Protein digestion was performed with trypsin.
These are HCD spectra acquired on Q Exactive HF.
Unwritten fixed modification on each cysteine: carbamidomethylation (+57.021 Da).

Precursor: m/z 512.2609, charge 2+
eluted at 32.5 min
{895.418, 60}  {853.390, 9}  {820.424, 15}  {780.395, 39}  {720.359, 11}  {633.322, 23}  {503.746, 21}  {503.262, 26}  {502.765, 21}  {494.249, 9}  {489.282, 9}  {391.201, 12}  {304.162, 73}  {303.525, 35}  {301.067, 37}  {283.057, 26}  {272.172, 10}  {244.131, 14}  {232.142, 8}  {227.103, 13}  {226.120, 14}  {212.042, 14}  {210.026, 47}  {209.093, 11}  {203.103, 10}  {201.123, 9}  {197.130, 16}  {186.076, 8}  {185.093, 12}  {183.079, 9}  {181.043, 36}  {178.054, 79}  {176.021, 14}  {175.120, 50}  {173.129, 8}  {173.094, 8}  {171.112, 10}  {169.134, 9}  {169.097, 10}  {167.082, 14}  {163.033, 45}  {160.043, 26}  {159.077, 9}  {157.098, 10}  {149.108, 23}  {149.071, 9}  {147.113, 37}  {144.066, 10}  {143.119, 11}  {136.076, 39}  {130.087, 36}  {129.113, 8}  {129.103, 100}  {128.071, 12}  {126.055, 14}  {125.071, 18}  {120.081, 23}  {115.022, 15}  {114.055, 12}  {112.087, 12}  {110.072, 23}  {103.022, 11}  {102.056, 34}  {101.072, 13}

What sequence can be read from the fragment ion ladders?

Neutral precursor mass: 1022.507 Da, from m/z 512.2609 at charge 2+.

Stepping through the y ions from the C-terminus, beginning from water plus a proton (19.018):
y1 175.120: +156.102 = R
y2 304.162: +129.042 = E
y 633.322: +329.160 = a gap that this step does not resolve
y 780.395: +147.073 = F
y 895.418: +115.023 = D
Delta (MH+ - last y): 128.10 = K

b series, N-terminal end first, starting from the mass of a proton (1.007):
b2 244.131: +243.124 = a gap, perhaps D + K, or R + S
b3 391.201: +147.070 = F
b 720.359: +329.158 = a gap that this step does not resolve
Mass difference, last b ion to MH+ minus H2O: 285.14 = a gap, perhaps E + R, or V + W

These singly charged ions give only part of the sequence: KDF{329.158}ER.

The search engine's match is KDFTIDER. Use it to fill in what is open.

The gap of 329.158 is TID, calculated 329.159.
Peptide mass: 1022.503 Da (calculated).

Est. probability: 0.99
Peak annotations:
102.056 imm. E
112.087 imm. R-17
120.081 imm. F
129.113 imm. R
175.120 y1
226.120 b2-18
227.103 b2-17
244.131 b2
304.162 y2
391.201 b3
503.262 precursor-18^2
503.746 precursor-17^2
633.322 y5
720.359 b6
780.395 y6
895.418 y7